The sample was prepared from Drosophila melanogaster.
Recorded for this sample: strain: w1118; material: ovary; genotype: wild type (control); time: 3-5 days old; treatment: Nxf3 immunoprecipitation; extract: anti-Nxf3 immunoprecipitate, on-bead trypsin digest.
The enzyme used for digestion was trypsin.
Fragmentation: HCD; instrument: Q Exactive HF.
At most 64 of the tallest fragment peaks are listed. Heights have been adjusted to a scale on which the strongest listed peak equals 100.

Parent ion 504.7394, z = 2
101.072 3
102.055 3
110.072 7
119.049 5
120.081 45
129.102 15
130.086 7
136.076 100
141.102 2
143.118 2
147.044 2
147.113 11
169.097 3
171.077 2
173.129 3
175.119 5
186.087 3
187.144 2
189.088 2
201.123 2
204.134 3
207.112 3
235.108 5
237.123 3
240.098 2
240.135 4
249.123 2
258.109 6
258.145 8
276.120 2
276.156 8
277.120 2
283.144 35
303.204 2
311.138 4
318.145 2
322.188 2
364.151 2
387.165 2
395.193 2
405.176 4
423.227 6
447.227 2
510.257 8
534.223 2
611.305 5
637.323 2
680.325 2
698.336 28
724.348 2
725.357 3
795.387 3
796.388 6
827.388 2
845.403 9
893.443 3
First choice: YFSTSFEK
Certainty: almost certain, 99%
Modifications: none
Elemental formula: C48H65N9O15
Calculated monoisotopic mass: 1007.4600 Da
Matched intensity: 79%
Cleavages seen: 7 of 7
Precursor neutral mass: 1007.464 Da
Fragment assignments: 102.055: immonium E; 120.081: immonium F; 129.102: y1-H2O+; 130.086: y1-NH3+; 136.076: immonium Y; 147.113: y1+; 171.077: ST-H2O internal; 189.088: ST internal; 207.112: FS-CO internal; 235.108: FS internal; 249.123: FE-CO internal; 258.109: STS-H2O internal; 258.145: y2-H2O+; 276.120: STS internal; 276.156: y2+; 277.120: FE internal; 283.144: a2+; 311.138: b2+; 364.151: SFE internal; 423.227: y3+; 510.257: y4+; 611.305: y5+; 680.325: y6-H2O+; 698.336: y6+; 827.388: y7-H2O+; 845.403: y7+